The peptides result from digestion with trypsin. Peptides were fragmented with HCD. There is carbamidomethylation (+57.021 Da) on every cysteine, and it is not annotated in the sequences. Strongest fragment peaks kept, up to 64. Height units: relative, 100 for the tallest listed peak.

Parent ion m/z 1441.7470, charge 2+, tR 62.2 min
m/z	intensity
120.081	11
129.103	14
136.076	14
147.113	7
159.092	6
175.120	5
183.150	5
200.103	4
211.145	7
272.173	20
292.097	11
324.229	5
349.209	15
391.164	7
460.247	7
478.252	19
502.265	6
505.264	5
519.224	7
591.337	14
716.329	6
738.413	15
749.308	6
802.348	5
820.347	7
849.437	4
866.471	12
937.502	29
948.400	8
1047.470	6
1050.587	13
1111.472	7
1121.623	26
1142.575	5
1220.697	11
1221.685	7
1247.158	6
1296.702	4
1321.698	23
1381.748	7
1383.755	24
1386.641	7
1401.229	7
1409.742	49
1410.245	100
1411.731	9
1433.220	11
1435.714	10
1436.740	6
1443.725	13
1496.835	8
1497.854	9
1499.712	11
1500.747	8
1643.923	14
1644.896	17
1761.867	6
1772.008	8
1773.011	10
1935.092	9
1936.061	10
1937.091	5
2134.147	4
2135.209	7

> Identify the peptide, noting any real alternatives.
SGM[+15.9949]VQTEAQYKFIYVAIAQFIETTK
Estimated probability: 99%

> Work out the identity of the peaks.
| m/z | ion |
|---|---|
| 147.113 | y(1) |
| 349.209 | y(3) |
| 478.252 | y(4) |
| 591.337 | y(5) |
| 738.413 | y(6) |
| 866.471 | y(7) |
| 937.502 | y(8) |
| 1050.587 | y(9) |
| 1121.623 | y(10) |
| 1220.697 | y(11) |
| 1383.755 | y(12) |
| 1496.835 | y(13) |
| 1643.923 | y(14) |
| 1772.008 | y(15) |
| 1935.092 | y(16) |
| 2134.147 | y(18) |
| 292.097 | b(3) |
| 391.164 | b(4) |
| 519.224 | b(5) |
| 749.308 | b(7) |
| 820.347 | b(8) |
| 948.400 | b(9) |
| 1111.472 | b(10) |
| 1386.641 | b(12) |
| 1499.712 | b(13) |
| 1761.867 | b(15) |
| 129.103 | y(1)-H2O |
| 460.247 | y(4)-H2O |
| 849.437 | y(7)-NH3 |
| 802.348 | b(8)-H2O |
| 1409.742 | p-CH4SO(2+) |
| 1433.220 | p-NH3(2+) |
| 200.103 | internal AQ |
| 120.081 | immonium F |
| 136.076 | immonium Y |
| 1410.245 | p-CH4SO(2+)+i |
| 1773.011 | y(15)+i |

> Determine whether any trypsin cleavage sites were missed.
Cleavage was missed after K11, for a total of 1.